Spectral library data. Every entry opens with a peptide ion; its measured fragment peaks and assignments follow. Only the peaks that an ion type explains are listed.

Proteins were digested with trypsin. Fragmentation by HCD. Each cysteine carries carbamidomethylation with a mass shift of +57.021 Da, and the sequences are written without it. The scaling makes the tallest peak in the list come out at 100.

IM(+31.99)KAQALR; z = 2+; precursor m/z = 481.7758
	849.459 <45> "y_7"
	686.430 <100> "y_6"
	558.336 <77> "y_5"
	487.300 <35> "y_4"
	476.252 <6> "b_4"
	425.235 <83> "y_7++"
	359.240 <16> "y_3"
	343.719 <38> "y_6++"
	335.206 <6> "y_6-NH3++"
	292.134 <24> "int M(+31.99)K"
	277.121 <41> "b_2"
	249.127 <30> "a_2"
	175.119 <25> "y_1"
Conf.: 90%

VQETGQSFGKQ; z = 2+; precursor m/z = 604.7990
	1092.496 <24> "y_10-NH3"
	981.463 <100> "y_9"
	963.456 <31> "y_9-H2O"
	852.421 <55> "y_8"
	751.372 <35> "y_7"
	566.291 <21> "y_5"
	546.257 <22> "y_10-H2O++"
	357.177 <18> "b_3"
	332.193 <28> "y_3"
	275.171 <22> "y_2"
	228.134 <84> "b_2"
	211.107 <40> "b_2-NH3"
	147.076 <37> "y_1"
Conf.: 99%

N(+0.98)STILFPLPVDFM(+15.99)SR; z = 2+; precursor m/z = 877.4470
	1337.683 <21> "y_11"
	1273.685 <16> "y_11-CH4SO"
	1224.610 <30> "y_10"
	1160.615 <31> "y_10-CH4SO"
	1077.540 <100> "y_9"
	1013.541 <70> "y_9-CH4SO"
	980.478 <5> "y_8"
	867.410 <25> "y_7"
	677.349 <5> "b_6"
	556.252 <7> "y_4"
	530.286 <6> "b_5"
	512.275 <14> "b_5-H2O"
	502.289 <5> "a_5"
	492.254 <4> "y_4-CH4SO"
	417.197 <8> "b_4"
	399.187 <21> "b_4-H2O"
	328.223 <4> "int TIL"
	304.115 <13> "b_3"
	286.104 <27> "b_3-H2O"
	227.176 <7> "int IL"
	215.139 <5> "int TI"
	120.081 <16> "immonium F"
Conf.: 98%

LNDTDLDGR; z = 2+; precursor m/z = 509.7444
	905.398 <57> "y_8"
	791.351 <100> "y_7"
	773.338 <6> "y_7-H2O"
	676.325 <56> "y_6"
	575.276 <45> "y_5"
	460.251 <32> "y_4"
	347.166 <18> "y_3"
	343.160 <6> "b_3"
	326.134 <5> "b_3-NH3"
	232.140 <67> "y_2"
	230.077 <5> "int ND"
	228.134 <27> "b_2"
	211.107 <26> "b_2-NH3"
	200.139 <12> "a_2"
	175.119 <10> "y_1"
Conf.: 99%

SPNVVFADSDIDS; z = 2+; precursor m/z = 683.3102
	1032.460 <54> "b_10"
	1014.453 <19> "b_10-H2O"
	830.405 <22> "b_8"
	715.379 <26> "b_7"
	644.340 <36> "b_6"
	497.270 <95> "b_5"
	469.279 <22> "a_5"
	431.179 <18> "y_4-H2O"
	410.241 <17> "int PNVV"
	398.203 <99> "b_4"
	389.131 <13> "int ADSD"
	370.208 <40> "a_4"
	334.139 <27> "int FAD"
	318.092 <18> "int DSD"
	316.150 <13> "y_3-H2O"
	311.170 <32> "int PNV"
	300.082 <12> "int DSD-H2O"
	299.133 <26> "b_3"
	229.117 <44> "int DI"
	221.076 <100> "y_2"
	212.102 <24> "int PN"
	203.066 <89> "y_2-H2O"
	201.123 <34> "int DI-CO"
	187.071 <14> "int AD"
	185.091 <17> "b_2"
	120.081 <34> "immonium F"
Conf.: 99%

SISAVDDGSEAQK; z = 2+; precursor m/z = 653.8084
	1106.494 <59> "y_11"
	1088.488 <4> "y_11-H2O"
	1019.462 <15> "y_10"
	948.426 <31> "y_9"
	849.357 <55> "y_8"
	832.332 <4> "y_8-NH3"
	831.348 <3> "y_8-H2O"
	734.331 <19> "y_7"
	619.305 <19> "y_6"
	562.285 <3> "y_5"
	475.251 <4> "y_4"
	474.716 <2> "y_9++"
	440.253 <2> "b_5-H2O"
	373.169 <3> "int SAVD"
	359.190 <7> "b_4"
	346.208 <9> "y_3"
	341.181 <18> "b_4-H2O"
	288.154 <10> "b_3"
	275.172 <4> "y_2"
	270.144 <14> "b_3-H2O"
	258.145 <9> "y_2-NH3"
	257.161 <2> "y_2-H2O"
	201.123 <37> "b_2"
	173.128 <100> "a_2"
	159.076 <11> "int SA"
	147.112 <6> "y_1"
	131.081 <6> "int SA-CO"
	130.086 <2> "y_1-NH3"
	129.102 <6> "y_1-H2O"
Conf.: 99%